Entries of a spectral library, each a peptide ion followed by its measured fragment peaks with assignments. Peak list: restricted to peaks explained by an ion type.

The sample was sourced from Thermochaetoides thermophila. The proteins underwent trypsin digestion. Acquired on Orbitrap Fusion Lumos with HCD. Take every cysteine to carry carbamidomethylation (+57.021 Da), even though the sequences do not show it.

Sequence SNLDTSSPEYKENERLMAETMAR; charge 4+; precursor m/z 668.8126
185.056, 180 (b2-NH3);
189.087, 86 (internal-TS);
199.071, 41 (internal-DT-H2O);
199.108, 50 (internal-PE-CO);
201.123, 37 (internal-LD-CO);
202.082, 994 (b2);
217.082, 77 (internal-DT);
227.103, 103 (internal-PE);
229.118, 92 (internal-LD);
298.140, 54 (b3-NH3);
315.166, 72 (b3);
330.166, 38 (internal-LDT);
373.135, 58 (internal-ENE);
390.166, 36 (internal-PEY);
413.167, 100 (b4-NH3);
478.244, 71 (y4);
514.214, 49 (b5-NH3);
581.283, 79 (y14^3);
656.648, 646 (y16^3);
660.308, 40 (y6-H2O);
661.320, 102 (y11^2);
678.324, 50 (y6);
685.659, 368 (y17^3);
714.669, 188 (y18^3);
725.841, 194 (y12^2);
748.352, 512 (y19^3);
786.694, 552 (y20^3);
789.889, 202 (y13^2);
824.389, 274 (y21^3);
824.723, 472 (y21^3 iso1);
862.908, 33 (y14-NH3^2);
871.420, 342 (y14^2);
922.448, 43 (y8);
926.933, 41 (y15-H2O^2);
935.941, 143 (y15^2);
975.462, 36 (y16-H2O^2);
975.956, 58 (y16-NH3^2);
984.468, 999 (y16^2);
1027.983, 291 (y17^2);
1071.499, 210 (y18^2);
1122.024, 60 (y19^2);
1122.523, 117 (y19^2 iso1)
Match confidence: 0.99

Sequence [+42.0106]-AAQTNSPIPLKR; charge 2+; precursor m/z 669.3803
185.092, 388 (b2);
303.130, 107 (internal-TNS);
313.150, 343 (b3);
344.157, 129 (internal-QTN);
414.198, 277 (b4);
496.326, 131 (y4-NH3);
513.308, 262 (y9^2);
513.351, 728 (y4);
568.824, 186 (y10-NH3^2);
577.342, 122 (y10^2);
612.854, 248 (y11^2);
660.375, 474 (parent-H2O^2);
723.487, 884 (y6);
810.519, 668 (y7);
924.562, 772 (y8);
1008.584, 137 (y9-NH3);
1025.608, 999 (y9);
1136.638, 146 (y10-NH3)
Match confidence: 0.99

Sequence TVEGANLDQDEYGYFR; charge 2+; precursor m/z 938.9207
183.113, 36 (b2-H2O);
186.087, 61 (internal-AN);
187.071, 56 (internal-EG);
200.139, 52 (internal-NL-CO);
201.123, 424 (b2);
228.134, 47 (internal-NL);
229.118, 56 (internal-VE);
240.098, 39 (internal-EGA-H2O);
243.108, 70 (internal-GAN);
258.108, 56 (internal-EGA);
286.139, 34 (internal-VEG);
305.161, 43 (y2-NH3);
312.155, 50 (b3-H2O);
322.187, 187 (y2);
330.166, 74 (b3);
357.177, 31 (internal-LDQ);
369.177, 39 (b4-H2O);
372.152, 81 (internal-EGAN);
387.188, 55 (b4);
430.229, 31 (a5);
440.214, 109 (b5-H2O);
458.224, 43 (b5);
485.247, 67 (y3);
542.272, 315 (y4);
554.256, 40 (b6-H2O);
555.242, 55 (b6-NH3);
667.341, 34 (b7-H2O);
685.351, 45 (b7);
705.335, 356 (y5);
816.367, 63 (y6-H2O);
834.377, 411 (y6);
949.403, 286 (y7);
1059.451, 49 (y8-H2O);
1060.440, 188 (y8-NH3);
1077.462, 496 (y8);
1175.464, 83 (y9-NH3);
1192.488, 999 (y9);
1305.572, 378 (y10);
1402.591, 84 (y11-NH3);
1419.614, 435 (y11);
1490.652, 128 (y12);
1547.673, 287 (y13);
1548.674, 349 (y13 iso1);
1658.704, 49 (y14-H2O);
1659.702, 104 (y14-NH3);
1676.713, 201 (y14);
1677.717, 255 (y14 iso1)
Match confidence: 0.99

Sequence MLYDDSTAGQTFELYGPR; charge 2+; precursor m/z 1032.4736
203.066, 23 (internal-DS);
217.137, 616 (a2);
231.061, 20 (internal-DD);
245.132, 355 (b2);
249.160, 48 (internal-LY-CO);
251.103, 25 (internal-YD-CO);
255.145, 36 (y2-NH3);
272.172, 75 (y2);
277.155, 33 (internal-LY);
279.098, 76 (internal-YD);
300.083, 26 (internal-DDS-H2O);
312.167, 56 (y3-NH3);
318.093, 34 (internal-DDS);
329.193, 320 (y3);
392.182, 54 (internal-LYD);
394.125, 197 (internal-YDD);
408.195, 61 (b3);
475.230, 39 (y4-NH3);
481.157, 37 (internal-YDDS);
492.257, 218 (y4);
507.209, 55 (internal-LYDD);
523.222, 51 (b4);
605.341, 229 (y5);
638.249, 55 (b5);
734.383, 156 (y6);
879.357, 19 (b8-H2O);
881.451, 216 (y7);
982.499, 420 (y8);
1092.546, 29 (y9-H2O);
1093.535, 54 (y9-NH3);
1110.557, 176 (y9);
1149.568, 41 (y10-H2O);
1150.557, 87 (y10-NH3);
1167.579, 999 (y10);
1220.605, 24 (y11-H2O);
1221.596, 42 (y11-NH3);
1238.616, 638 (y11);
1321.653, 27 (y12-H2O);
1322.648, 31 (y12-NH3);
1339.663, 354 (y12);
1408.685, 25 (y13-H2O);
1409.680, 28 (y13-NH3);
1426.696, 323 (y13);
1524.707, 29 (y14-NH3);
1541.722, 185 (y14);
1638.738, 21 (y15-H2O);
1639.733, 39 (y15-NH3);
1656.748, 232 (y15);
1802.798, 20 (y16-NH3);
1819.812, 102 (y16);
1820.814, 131 (y16 iso1)
Match confidence: 0.99

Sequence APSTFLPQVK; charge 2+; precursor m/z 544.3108
185.091, 142 (internal-PS);
189.086, 48 (internal-ST);
226.118, 110 (internal-PQ);
238.118, 60 (b3-H2O);
246.180, 82 (y2);
256.129, 109 (b3);
268.128, 94 (internal-PST-H2O);
286.139, 42 (internal-PST);
318.144, 76 (internal-STF-H2O);
325.186, 99 (internal-PQV);
336.154, 36 (internal-STF);
339.165, 63 (b4-H2O);
357.176, 40 (b4);
407.744, 90 (y7-H2O^2);
433.207, 43 (internal-PSTF);
451.260, 93 (y8-H2O^2);
471.292, 999 (y4);
486.233, 32 (b5-H2O);
499.785, 58 (y9-H2O^2);
508.791, 615 (y9^2);
535.306, 62 (parent-H2O^2);
546.292, 85 (internal-PSTFL);
584.376, 336 (y5);
617.329, 57 (b6);
731.443, 461 (y6);
832.491, 431 (y7);
901.510, 36 (y8-H2O);
919.523, 975 (y8);
1016.576, 61 (y9)
Match confidence: 0.99